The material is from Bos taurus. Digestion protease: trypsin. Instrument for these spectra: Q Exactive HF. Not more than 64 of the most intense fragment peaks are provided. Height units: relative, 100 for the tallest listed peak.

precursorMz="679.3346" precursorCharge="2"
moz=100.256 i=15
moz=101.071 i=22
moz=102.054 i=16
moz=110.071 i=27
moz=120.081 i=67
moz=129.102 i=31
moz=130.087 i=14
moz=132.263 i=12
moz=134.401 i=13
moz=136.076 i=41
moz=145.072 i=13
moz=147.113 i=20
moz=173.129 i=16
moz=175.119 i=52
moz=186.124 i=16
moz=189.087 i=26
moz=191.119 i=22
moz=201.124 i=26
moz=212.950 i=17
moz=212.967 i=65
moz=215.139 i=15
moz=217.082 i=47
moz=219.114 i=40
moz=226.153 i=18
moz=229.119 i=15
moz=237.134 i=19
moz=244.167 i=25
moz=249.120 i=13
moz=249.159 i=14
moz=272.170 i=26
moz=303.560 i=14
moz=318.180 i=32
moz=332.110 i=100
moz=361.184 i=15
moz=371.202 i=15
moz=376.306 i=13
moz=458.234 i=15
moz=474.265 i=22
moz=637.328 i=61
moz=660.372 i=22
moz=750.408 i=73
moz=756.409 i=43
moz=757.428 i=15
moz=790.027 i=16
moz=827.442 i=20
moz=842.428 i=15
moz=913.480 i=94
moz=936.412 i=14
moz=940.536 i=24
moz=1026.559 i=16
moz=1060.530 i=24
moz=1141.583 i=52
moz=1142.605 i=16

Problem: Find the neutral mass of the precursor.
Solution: By the relation M = (m/z − 1.00728) × 2, M is 1356.655 Da.

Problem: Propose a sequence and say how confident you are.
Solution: SEDLYLYLGER [99%]

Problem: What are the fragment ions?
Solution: 102.054 is imm(E) | 136.076 is imm(Y) | 175.119 is y(1) | 189.087 is a(2) | 201.124 is int(DL-CO) | 217.082 is b(2) | 229.119 is int(DL) | 332.110 is b(3) | 361.184 is y(3) | 474.265 is y(4) | 637.328 is y(5) | 750.408 is y(6) | 913.480 is y(7) | 1026.559 is y(8) | 1141.583 is y(9)

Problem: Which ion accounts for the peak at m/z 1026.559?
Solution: m/z 1026.559 represents y(8), namely the last 8 residues (LYLYLGER), charge 1+.

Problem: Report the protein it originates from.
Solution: ferroxidase (CP, A0AAA9T0U0), residues 712 to 722.